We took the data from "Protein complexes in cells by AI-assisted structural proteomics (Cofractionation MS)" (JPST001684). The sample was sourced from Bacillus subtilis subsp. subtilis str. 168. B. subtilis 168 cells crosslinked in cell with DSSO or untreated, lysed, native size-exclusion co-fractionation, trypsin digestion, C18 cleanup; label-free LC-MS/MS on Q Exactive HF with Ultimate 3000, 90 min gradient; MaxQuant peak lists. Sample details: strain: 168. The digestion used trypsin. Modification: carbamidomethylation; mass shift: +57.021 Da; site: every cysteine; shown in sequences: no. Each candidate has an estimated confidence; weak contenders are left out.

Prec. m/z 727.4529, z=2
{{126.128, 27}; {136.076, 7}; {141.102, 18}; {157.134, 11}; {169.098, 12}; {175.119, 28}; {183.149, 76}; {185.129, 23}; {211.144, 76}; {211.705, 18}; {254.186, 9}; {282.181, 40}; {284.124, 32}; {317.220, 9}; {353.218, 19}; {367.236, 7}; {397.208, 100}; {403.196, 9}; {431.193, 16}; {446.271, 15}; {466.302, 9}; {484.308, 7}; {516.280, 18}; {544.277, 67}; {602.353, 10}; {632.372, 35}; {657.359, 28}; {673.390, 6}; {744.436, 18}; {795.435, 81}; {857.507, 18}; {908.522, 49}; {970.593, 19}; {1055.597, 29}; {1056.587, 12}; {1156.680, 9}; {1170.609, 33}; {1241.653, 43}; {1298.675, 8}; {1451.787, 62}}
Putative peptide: LALSVLLAAGLDGIK 0.90
Molecular formula: C67H120N16O19 | Intensity explained: 13% | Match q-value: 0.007 | Residues whose order the peaks leave open: L1-A2, S4-V5, G10-D12, G13-K15
Assigned peaks:
317.220: y3
602.353: y6
673.390: y7
744.436: y8
857.507: y9
970.593: y10
1156.680: y12
185.129: b2
484.308: b5
367.236: b4-H2O
466.302: b5-H2O
157.134: a2